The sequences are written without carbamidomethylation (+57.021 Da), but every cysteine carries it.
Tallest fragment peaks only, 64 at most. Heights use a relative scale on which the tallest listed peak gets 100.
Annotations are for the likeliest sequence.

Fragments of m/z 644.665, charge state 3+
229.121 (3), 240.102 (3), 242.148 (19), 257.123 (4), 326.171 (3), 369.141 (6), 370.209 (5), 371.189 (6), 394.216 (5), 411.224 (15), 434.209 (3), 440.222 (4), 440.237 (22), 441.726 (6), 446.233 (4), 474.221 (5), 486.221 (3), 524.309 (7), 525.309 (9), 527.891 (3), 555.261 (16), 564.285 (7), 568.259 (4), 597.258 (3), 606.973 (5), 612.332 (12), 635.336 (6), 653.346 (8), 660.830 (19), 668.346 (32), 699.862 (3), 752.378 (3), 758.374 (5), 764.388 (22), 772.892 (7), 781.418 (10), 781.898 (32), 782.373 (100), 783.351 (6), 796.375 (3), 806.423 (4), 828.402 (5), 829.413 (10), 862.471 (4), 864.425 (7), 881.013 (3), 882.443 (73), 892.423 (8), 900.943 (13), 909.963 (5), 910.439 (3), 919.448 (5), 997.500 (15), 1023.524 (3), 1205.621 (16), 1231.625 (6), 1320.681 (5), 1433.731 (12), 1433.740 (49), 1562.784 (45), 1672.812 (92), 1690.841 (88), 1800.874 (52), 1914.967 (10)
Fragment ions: 229.121 -> internal-LD, 242.148 -> b2, 257.123 -> internal-QQ, 370.209 -> b3, 440.237 -> y3, 441.726 -> y7 2+, 486.221 -> internal-QELD, 555.261 -> y4, 564.285 -> y14 3+, 606.973 -> y15 3+, 612.332 -> b5, 660.830 -> y11 2+, 668.346 -> y5, 772.892 -> y13-H2O 2+, 781.898 -> y13 2+, 864.425 -> y7-H2O, 882.443 -> y7, 900.943 -> y15-H2O 2+, 909.963 -> y15 2+, 919.448 -> b8-H2O, 1205.621 -> y10, 1433.740 -> y12, 1562.784 -> y13, 1672.812 -> y14-H2O, 1690.841 -> y14, 1800.874 -> y15-H2O
Candidates, best first:
#1 LQQELDD[-18.0106]LLVDLDHQR - 80%
#2 LQQELD[-18.0106]DLLVDLDHQR - 5%
#3 something else - 15%
Source protein: Myosin-9 (Myh9, Q8VDD5) | Protein's organism: Mus musculus

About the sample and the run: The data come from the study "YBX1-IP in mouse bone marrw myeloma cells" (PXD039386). The sample analysed here came from Mus musculus. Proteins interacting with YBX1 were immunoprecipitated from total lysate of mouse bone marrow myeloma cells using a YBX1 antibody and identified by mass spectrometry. Cell lysis, YBX1 immunoprecipitation, SDS-PAGE, in-gel reduction (DTT), alkylation (iodoacetamide) and trypsin digestion, peptide extraction with acetonitrile/formic acid; LC-MS/MS on Q Exactive HF. The sample: material: bone marrow myeloma cells; treatment: immunoprecipitation with anti-YBX1 antibody; extract: YBX1 immunoprecipitate, in-gel trypsin digest. enzyme=trypsin. Note that the data were acquired on Q Exactive HF with CID fragmentation.